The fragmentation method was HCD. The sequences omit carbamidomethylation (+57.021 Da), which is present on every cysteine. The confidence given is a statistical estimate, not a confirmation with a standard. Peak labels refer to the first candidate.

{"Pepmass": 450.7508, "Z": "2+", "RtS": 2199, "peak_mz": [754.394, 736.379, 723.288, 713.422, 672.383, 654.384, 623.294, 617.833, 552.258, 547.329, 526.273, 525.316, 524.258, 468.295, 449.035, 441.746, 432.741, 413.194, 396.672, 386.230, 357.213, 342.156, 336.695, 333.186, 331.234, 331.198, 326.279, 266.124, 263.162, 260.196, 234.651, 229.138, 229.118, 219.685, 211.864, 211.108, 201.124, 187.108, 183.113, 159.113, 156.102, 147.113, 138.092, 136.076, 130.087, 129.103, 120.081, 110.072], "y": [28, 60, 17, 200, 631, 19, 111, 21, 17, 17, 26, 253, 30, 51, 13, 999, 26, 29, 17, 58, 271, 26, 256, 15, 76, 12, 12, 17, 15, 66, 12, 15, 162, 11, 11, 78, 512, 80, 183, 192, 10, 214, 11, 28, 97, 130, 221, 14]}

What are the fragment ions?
[(110.072, "imm. H"), (120.081, "imm. F"), (129.103, "y1-H2O"), (130.087, "y1-NH3"), (147.113, "y1"), (201.124, "a2"), (211.108, "b2-H2O"), (229.118, "b2"), (234.651, "y4^2"), (260.196, "y2"), (263.162, "y5^2"), (266.124, "int GHA"), (331.234, "y3"), (336.695, "y6^2"), (342.156, "int FGH"), (386.230, "y7^2"), (413.194, "int FGHA"), (441.746, "prec-H2O^2"), (468.295, "y4"), (525.316, "y5"), (552.258, "b5-H2O"), (623.294, "b6-H2O"), (672.383, "y6"), (736.379, "b7-H2O"), (754.394, "b7")]

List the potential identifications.
EVFGHAIK - 99%

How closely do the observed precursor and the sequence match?
The error is +0.6 ppm relative to the theoretical m/z of 450.7505.

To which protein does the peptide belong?
Arginine--tRNA ligase, cytoplasmic (RARS1, P54136), residues 82 to 89.

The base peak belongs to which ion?
m/z 441.746 is due to prec-H2O^2, that is, the whole peptide after loss of water.

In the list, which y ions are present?
y1, y2, y3, y4, y5, y6 and y7.